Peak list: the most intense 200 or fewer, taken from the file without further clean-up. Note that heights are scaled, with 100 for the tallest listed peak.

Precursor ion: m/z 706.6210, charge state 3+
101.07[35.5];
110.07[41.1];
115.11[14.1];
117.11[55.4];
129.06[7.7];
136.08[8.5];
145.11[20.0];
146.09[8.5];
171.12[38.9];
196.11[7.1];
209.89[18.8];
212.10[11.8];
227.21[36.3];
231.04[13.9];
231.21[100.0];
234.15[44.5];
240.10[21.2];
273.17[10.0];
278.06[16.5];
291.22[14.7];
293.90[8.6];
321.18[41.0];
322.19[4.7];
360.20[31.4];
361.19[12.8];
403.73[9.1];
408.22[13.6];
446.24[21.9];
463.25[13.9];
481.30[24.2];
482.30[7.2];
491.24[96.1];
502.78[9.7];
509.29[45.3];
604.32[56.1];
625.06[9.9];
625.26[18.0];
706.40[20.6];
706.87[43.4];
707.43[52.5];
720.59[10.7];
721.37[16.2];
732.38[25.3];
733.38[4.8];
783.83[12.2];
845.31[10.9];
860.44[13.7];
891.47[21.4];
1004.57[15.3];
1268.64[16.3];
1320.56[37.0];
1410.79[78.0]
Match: (+144.10)-SQMLQQSSC(+45.99)HVM(+15.99)QQQC(+45.99) - favoured
Peaks accounted for: 360.20 b2, 491.24 b3, 604.32 b4, 732.38 b5, 860.44 b6, 1320.56 b10, 783.83 b12 2+, 278.06 y2-H2O, 463.25 a3, 101.07 Imm-Q, 110.07 Imm-H, 145.11 tag ion, 115.11 reporter, 117.11 reporter, 733.38 b5 isotope

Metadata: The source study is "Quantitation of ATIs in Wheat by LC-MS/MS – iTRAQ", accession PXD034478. Organisms in this study: Triticum aestivum and Triticum turgidum subsp. durum. Amylase/trypsin inhibitors (ATIs) were silenced in common wheat (Bobwhite, by RNAi) and durum wheat (Svevo, by CRISPR-Cas9 editing), and controls and silenced lines were compared by several LC-MS/MS quantitation approaches. In this iTRAQ dataset each durum or common wheat repetition combined the control cultivar (two channels) and one silenced line (two channels) in a 4-plex, fractionated into 12 high-pH fractions. Enzymatic digestion was performed using trypsin. The experiment used Q Exactive HF as its mass spectrometer.